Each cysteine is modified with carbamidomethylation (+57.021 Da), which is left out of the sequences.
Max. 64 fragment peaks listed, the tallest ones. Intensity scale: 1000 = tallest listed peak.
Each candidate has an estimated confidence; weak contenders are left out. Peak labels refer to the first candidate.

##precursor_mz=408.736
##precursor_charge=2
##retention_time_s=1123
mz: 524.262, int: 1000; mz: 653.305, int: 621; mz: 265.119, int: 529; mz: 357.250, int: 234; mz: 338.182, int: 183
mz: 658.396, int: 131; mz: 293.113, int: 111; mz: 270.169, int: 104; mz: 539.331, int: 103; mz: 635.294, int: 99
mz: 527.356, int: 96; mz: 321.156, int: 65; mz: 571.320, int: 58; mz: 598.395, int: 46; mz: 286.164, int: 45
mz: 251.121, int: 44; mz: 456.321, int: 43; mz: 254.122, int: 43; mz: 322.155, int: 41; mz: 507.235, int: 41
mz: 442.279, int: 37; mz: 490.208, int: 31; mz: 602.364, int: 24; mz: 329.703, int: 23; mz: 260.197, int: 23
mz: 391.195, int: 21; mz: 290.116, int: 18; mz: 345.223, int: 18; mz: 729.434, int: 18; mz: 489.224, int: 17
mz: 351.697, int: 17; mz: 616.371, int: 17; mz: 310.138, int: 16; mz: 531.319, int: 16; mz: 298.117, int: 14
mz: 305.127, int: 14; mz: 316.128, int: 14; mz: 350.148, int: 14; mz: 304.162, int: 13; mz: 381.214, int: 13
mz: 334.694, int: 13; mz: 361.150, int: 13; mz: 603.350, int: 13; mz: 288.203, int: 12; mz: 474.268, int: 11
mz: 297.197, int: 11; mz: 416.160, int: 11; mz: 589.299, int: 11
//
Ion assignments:
260.197 y2 +LK
357.250 y3 +P
456.321 y4 +V
527.356 y5 +A
658.396 y6 +M
329.703 y6++
729.434 y7 +A
290.116 b3 +SAM
361.150 b4 +A
Suggested sequence: SAMAVPLK
Confidence in the match: highly likely
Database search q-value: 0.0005; Protein: Adenylate cyclase (MXAN_3956, Q1D5D7); Location: 292-299; Taxon: Myxococcus xanthus; Measured neutral mass: 815.457 Da; Order not fixed by the main ion series: L7-K8

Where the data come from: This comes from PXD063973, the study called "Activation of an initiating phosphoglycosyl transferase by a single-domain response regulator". The sample is from Myxococcus xanthus DK 1622. Experimental condition: strain: DK1622 background; material: cells. Enzymatic digestion was performed using trypsin. Acquisition: HCD on Orbitrap Exploris 480.